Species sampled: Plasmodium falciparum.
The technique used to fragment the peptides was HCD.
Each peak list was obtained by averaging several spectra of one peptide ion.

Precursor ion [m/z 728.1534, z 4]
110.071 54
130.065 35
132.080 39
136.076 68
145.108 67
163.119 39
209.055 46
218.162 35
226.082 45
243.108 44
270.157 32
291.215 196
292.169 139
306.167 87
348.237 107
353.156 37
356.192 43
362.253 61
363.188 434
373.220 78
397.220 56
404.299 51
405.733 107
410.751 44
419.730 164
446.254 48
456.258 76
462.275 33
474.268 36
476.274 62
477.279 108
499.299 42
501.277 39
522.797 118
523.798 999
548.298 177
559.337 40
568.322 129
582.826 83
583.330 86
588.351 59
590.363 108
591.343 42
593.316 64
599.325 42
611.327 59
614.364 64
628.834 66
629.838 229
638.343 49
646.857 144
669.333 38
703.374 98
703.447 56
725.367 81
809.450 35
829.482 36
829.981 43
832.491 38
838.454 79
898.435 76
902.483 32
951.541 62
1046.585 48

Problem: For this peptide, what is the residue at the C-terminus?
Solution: That is lysine (K).

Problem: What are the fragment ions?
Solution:
291.22 → y1 +K(itraq4)
548.30 → y3 +PC(cam)
410.75 → y4²⁺ +K(itraq4)
1046.59 → y6 +PE
523.80 → y6²⁺
629.84 → y8²⁺ +PD
809.45 → y11²⁺ +LVF
373.22 → b2 +(itraq4)-ID
474.27 → b3 +T
611.33 → b4 +H
306.17 → b4²⁺
725.37 → b5 +N
363.19 → b5²⁺
838.45 → b6 +I
419.73 → b6²⁺
951.54 → b7 +I
476.27 → b7²⁺
582.83 → b9²⁺ +VN
646.86 → b10²⁺ +Q
456.26 → b3-H2O
593.32 → b4-H2O
638.34 → b10-NH3²⁺
583.33 → a4
243.11 → int(NQ)
353.16 → int(THN)
356.19 → int(NQL)
499.30 → int(PEK(itraq4))
110.07 → H immonium
145.11 → cleaved tag

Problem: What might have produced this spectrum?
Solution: (itraq4)-IDTHNIIVNQLVFPDPEK(itraq4)PC(cam)K(itraq4)
Confidence: secure

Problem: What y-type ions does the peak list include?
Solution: y1, y3, y4, y6, y8 and y11.

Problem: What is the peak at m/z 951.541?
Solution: Identity of m/z 951.541: b7 - the first 7 residues (IDTHNII), charge 1+.

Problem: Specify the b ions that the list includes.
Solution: b2, b3, b4, b5, b6, b7, b9 and b10.